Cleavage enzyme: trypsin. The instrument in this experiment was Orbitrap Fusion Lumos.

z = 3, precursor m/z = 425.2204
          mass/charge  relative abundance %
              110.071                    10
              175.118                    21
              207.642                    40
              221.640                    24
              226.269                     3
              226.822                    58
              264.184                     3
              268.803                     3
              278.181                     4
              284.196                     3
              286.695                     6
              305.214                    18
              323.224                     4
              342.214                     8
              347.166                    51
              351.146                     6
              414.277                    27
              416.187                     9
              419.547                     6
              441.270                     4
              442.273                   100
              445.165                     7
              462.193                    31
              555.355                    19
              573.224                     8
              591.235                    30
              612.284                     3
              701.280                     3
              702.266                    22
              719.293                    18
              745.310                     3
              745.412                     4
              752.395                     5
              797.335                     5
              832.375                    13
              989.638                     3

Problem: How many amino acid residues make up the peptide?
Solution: A total of 8 residues.

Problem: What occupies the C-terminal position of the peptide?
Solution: Arginine (R)

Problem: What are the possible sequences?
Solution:
1) [TMTpro]-HLQEN[Deamidated]GDR	almost certain, 99%

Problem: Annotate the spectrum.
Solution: H immonium at 110.071 | y1 at 175.118 | b1^2 at 221.640 | b2^2 at 278.181 | whole tag at 305.214 | b3^2 at 342.214 | y3 at 347.166 | y6-H2O^2 at 351.146 | a1 at 414.277 | p-NH3^3 at 419.547 | b1 at 442.273 | y4-NH3 at 445.165 | y4 at 462.193 | b2 at 555.355 | y5-H2O at 573.224 | y5 at 591.235 | y6-H2O at 701.280 | y6-NH3 at 702.266 | y6 at 719.293 | y7 at 832.375

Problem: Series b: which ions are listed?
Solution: b1, b2 and b3.